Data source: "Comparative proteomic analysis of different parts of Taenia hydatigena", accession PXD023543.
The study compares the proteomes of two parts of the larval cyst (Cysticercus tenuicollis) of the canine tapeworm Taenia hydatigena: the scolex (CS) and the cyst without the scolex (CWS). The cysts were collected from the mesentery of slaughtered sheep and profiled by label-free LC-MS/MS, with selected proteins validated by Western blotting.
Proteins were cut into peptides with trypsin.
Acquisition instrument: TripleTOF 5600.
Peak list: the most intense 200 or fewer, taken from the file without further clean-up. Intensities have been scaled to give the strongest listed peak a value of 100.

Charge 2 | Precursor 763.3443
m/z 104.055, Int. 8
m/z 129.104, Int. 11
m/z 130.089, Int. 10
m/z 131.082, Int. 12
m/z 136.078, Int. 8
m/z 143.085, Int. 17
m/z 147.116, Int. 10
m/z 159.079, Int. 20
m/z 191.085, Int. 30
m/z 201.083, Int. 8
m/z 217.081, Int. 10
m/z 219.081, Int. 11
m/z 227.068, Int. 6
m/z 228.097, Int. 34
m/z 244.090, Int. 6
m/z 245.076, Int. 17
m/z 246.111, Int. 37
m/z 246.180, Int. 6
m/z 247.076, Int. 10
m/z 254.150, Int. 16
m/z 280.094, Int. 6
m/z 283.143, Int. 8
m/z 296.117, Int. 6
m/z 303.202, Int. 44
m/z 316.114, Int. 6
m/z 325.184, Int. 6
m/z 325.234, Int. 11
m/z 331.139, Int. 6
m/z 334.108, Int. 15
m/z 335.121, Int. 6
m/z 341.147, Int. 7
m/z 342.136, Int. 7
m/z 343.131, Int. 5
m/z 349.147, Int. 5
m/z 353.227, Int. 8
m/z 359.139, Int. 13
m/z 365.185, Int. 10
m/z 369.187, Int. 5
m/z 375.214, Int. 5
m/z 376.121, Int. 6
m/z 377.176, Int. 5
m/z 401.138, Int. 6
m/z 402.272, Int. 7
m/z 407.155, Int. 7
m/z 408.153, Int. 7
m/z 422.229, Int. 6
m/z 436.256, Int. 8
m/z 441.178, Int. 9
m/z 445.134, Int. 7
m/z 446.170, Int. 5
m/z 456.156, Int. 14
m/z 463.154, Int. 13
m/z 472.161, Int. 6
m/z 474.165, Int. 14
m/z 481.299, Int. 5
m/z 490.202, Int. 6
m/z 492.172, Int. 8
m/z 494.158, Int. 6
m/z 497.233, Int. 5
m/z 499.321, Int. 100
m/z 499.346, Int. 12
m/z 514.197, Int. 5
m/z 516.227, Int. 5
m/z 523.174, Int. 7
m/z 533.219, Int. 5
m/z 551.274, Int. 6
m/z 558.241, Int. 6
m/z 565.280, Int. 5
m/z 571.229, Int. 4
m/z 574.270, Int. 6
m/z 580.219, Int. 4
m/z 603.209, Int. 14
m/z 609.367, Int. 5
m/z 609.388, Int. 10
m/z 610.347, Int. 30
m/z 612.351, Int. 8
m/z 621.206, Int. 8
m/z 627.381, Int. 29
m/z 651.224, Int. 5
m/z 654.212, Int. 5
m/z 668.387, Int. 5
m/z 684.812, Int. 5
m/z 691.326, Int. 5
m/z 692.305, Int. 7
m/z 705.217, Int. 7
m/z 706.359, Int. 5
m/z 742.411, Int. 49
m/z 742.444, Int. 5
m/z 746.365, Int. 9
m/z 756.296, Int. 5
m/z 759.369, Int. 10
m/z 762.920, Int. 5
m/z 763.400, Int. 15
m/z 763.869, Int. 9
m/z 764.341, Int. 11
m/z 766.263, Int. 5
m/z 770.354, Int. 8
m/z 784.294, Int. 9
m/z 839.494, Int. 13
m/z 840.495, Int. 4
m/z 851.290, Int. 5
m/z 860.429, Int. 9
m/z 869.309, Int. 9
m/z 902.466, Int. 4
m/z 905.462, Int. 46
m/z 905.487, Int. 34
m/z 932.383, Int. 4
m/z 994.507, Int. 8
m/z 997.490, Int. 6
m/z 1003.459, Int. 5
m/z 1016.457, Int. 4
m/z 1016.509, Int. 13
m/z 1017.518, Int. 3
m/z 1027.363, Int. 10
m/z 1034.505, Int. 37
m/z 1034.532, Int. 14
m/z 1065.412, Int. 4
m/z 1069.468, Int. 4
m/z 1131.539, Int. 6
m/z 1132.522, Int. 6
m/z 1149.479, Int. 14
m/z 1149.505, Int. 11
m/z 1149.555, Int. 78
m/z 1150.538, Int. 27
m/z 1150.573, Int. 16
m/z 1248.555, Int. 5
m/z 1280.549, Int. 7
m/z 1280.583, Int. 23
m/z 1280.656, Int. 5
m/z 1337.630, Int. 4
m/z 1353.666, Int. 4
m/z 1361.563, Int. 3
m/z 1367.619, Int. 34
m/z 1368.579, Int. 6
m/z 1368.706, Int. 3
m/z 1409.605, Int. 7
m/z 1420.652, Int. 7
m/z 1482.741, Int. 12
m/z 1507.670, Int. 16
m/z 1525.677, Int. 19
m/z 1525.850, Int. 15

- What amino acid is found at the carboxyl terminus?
  Lysine (K).

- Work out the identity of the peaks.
  246.180 (y2 +VK), 303.202 (y3 +G), 402.272 (y4 +V), 499.321 (y5 +P), 627.381 (y6 +Q), 742.411 (y7 +D), 905.462 (y8 +Y), 1034.505 (y9 +E), 1149.555 (y10 +D), 1280.583 (y11 +M), 1367.619 (y12 +S), 159.079 (b2 +SA), 246.111 (b3 +S), 492.172 (b5 +MD), 621.206 (b6 +E), 784.294 (b7 +Y), 1027.363 (b9 +DQ), 610.347 (y6-17), 1016.509 (y9-18), 1131.539 (y10-18), 1132.522 (y10-17), 1420.652 (y13-18), 228.097 (b3-18), 359.139 (b4-18), 474.165 (b5-18), 603.209 (b6-18), 766.263 (b7-18), 1361.563 (b13-18), 131.082 (a2), 1525.677 (p), 191.085 (internal SM-28), 217.081 (internal DE-28), 219.081 (internal SM), 227.068 (internal DE-18), 244.090 (internal DQ), 245.076 (internal DE), 247.076 (internal MD), 254.150 (internal PVG), 325.184 (internal QPV), 334.108 (internal SMD), 341.147 (internal DQP), 407.155 (internal YDQ), 104.055 (Imm-M), 136.078 (Imm-Y), 1017.518 (y9-18 iso1)

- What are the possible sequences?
  SASMDEYDQPVGVK, probability 0.99

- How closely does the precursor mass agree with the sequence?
  The calculated value is m/z 763.3456, and the resulting error is -1.7 ppm.

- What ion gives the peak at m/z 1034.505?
  m/z 1034.505 is assigned as y9, that is, the last 9 residues (EYDQPVGVK), charge 1+.

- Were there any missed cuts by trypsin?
  There are none.

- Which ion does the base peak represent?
  For m/z 499.321, the assignment is y5: the last 5 residues (PVGVK), charge 1+.